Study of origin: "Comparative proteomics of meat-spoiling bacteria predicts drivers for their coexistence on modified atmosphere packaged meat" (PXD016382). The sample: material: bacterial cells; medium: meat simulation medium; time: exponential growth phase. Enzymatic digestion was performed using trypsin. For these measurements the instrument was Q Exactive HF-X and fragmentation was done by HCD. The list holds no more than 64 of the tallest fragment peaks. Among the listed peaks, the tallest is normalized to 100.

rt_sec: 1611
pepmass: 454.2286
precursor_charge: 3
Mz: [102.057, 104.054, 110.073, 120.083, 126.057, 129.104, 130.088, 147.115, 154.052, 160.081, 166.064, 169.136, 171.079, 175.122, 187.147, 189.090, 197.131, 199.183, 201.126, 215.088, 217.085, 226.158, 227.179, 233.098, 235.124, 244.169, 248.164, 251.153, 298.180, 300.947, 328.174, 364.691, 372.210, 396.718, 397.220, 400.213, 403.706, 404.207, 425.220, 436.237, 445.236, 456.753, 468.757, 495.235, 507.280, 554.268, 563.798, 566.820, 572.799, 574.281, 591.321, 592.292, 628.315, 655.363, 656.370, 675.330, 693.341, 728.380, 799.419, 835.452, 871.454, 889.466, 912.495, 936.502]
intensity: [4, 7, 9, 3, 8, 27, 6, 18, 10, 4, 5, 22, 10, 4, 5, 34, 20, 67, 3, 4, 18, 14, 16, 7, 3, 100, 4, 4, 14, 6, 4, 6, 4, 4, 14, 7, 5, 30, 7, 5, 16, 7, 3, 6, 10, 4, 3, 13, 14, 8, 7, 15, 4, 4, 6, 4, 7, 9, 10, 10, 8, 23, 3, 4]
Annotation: 102.057 -> immonium E, 104.054 -> immonium M, 110.073 -> immonium H, 129.104 -> y_1-H2O, 130.088 -> y_1-NH3, 147.115 -> y_1, 189.090 -> a_2, 217.085 -> b_2, 248.164 -> y_2, 364.691 -> y_6²⁺, 400.213 -> y_7²⁺, 425.220 -> y_11³⁺, 436.237 -> int LAHN, 456.753 -> y_8²⁺, 507.280 -> y_9²⁺, 563.798 -> y_10-H2O²⁺, 572.799 -> y_10²⁺, 591.321 -> y_5, 628.315 -> y_11-H2O²⁺, 728.380 -> y_6, 799.419 -> y_7, 912.495 -> y_8
Putative peptide: SEMTLAHNTQTK
How sure: secure, 99%
Other candidates: none in contention
Mods: none; Theoretical neutral mass: 1359.6453 Da; Precursor error: +13.7 ppm; Intensity explained: 30%; Cleavages seen: 9 of 11; Protein: PTS lactose/cellobiose transporter subunit IIA (RAK27_02170, A0AAW9JPG8); Protein's organism: Carnobacterium maltaromaticum; Neutral mass: 1359.664 Da; Order taken from the database: N8-Q10